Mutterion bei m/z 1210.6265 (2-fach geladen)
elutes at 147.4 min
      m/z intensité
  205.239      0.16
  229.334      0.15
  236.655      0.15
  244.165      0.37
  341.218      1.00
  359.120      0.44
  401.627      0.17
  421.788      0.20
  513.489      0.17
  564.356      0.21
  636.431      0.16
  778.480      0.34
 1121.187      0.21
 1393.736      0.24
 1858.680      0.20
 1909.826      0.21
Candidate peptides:
- IVNDELTEIMGGQNQPLNLPPK (low, 60%)
Neutral mass: 2419.238 Da
Peak labels:
  244.17 y2+
  341.22 y3+
  359.12 NDE internal
  778.48 y7+
  1393.74 y13+

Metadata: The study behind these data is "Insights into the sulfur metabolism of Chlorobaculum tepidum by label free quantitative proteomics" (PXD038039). The sample comes from Chlorobaculum tepidum TLS. The sample was digested using trypsin. Fragmentation mode: HCD.